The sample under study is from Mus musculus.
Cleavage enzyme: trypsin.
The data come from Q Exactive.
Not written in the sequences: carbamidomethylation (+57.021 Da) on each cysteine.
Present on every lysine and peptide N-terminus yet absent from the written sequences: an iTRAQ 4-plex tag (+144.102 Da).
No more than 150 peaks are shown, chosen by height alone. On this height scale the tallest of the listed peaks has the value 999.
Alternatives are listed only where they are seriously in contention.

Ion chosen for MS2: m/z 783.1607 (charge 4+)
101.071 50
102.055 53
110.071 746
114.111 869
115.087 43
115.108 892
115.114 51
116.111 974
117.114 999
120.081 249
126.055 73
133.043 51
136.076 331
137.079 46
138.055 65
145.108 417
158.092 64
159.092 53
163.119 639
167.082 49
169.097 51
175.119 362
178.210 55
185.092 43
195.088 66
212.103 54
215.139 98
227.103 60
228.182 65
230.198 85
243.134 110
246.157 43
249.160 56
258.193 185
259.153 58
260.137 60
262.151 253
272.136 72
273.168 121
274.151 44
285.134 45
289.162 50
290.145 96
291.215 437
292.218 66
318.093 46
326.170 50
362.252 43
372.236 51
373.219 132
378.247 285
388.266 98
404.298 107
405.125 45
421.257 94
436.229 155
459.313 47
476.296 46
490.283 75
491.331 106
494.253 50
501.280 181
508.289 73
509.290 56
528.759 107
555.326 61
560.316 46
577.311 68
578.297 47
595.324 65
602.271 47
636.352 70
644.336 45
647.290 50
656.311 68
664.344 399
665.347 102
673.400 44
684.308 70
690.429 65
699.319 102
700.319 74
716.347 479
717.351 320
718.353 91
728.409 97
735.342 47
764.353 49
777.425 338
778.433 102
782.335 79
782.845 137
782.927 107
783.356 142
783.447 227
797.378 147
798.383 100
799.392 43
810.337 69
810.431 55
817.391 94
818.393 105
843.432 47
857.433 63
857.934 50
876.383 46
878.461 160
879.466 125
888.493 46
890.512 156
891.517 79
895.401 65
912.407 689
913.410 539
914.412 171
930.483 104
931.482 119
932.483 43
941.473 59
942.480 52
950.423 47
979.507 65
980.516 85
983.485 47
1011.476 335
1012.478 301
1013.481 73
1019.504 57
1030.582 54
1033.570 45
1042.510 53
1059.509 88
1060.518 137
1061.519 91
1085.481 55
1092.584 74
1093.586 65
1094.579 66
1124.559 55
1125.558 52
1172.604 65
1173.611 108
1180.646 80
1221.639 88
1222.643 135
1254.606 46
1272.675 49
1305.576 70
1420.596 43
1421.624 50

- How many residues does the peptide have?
  It has 25 residues.

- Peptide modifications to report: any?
  No.

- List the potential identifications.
  #1 QVEYLLIHGTADDNVHFQQSAQISK: 0.99

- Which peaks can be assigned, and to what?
  291.215 is y1+, 378.247 is y2+, 491.331 is y3+, 690.429 is y5+, 1033.570 is y8+, 1180.646 is y9+, 273.168 is b1+, 372.236 is b2+, 501.280 is b3+, 664.344 is b4+, 777.425 is b5+, 890.512 is b6+, 857.433 is b14++, 673.400 is y5-NH3+, 888.493 is y7-NH3+, 508.289 is y8-H2O++, 636.352 is a4+, 421.257 is int LIHG, 101.071 is imm(Q), 102.055 is imm(E), 110.071 is imm(H), 120.081 is imm(F), 136.076 is imm(Y), 145.108 is tag ion, 114.111 is reporter ion, 115.108 is reporter ion, 115.114 is reporter ion, 116.111 is reporter ion, 117.114 is reporter ion, 137.079 is imm(Y) iso1, 292.218 is y1+ iso1, 665.347 is b4+ iso1, 778.433 is b5+ iso1, 857.934 is b14++ iso1, 891.517 is b6+ iso1

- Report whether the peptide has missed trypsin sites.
  It has none.